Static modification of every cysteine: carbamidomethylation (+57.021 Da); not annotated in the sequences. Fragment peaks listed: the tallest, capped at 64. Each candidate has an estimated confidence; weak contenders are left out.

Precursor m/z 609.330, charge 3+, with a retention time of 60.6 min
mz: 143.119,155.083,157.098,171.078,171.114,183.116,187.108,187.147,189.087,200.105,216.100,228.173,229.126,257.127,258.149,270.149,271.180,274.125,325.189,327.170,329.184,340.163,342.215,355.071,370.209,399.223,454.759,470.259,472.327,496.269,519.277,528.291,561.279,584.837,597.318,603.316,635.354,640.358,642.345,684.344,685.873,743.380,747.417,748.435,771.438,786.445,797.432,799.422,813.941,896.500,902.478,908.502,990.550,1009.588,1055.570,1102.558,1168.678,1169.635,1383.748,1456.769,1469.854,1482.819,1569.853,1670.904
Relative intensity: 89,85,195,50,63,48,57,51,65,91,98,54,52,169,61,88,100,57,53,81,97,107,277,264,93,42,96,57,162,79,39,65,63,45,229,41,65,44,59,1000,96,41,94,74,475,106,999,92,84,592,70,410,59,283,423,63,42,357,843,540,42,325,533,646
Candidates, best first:
1. AGAGLSSLCLVLSTRPHS - good, 90%
Calculated mass: 1824.9516 Da; Share of listed intensity explained: 50%; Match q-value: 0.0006; Source protein: Putative hydrolase DDAH2 (DDAH2, O95865); Location: 268-285; Precursor neutral mass: 1824.968 Da; Order taken from the database: A1-A3, S6-L8, P16-S18
Interpreted peaks: 684.344: y6 | 797.432: y7 | 896.500: y8 | 1456.769: y13 | 1569.853: y14 | 1169.635: y10 | 1009.588: y9 | 342.215: a5 | 597.318: y5 | 257.127: b4 | 340.163: y3 | 329.184: int(AGLS) | 370.209: b5 | 200.105: b3 | 143.119: int(GL-28) | 813.941: y15^2 | 496.269: y4 | 189.087: int(ST) | 171.114: int(GL) | 274.125: int(LC) | 171.078: int(ST-18) | 399.223: y7^2 | 603.316: prec-18^3

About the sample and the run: The specimen is from Homo sapiens. FFPE kidney sections; glomeruli laser-microdissected, heat-extracted in Tris/zwittergent, reduced (TCEP), alkylated, trypsin/LysC digested; nanoLC C18 80-min gradient, DDA on Orbitrap Exploris 480 or Q Exactive HF. Recorded for this sample: material: laser-microdissected glomeruli (FFPE kidney biopsy); clinical group: C3 glomerulonephritis. The peptides result from digestion with trypsin.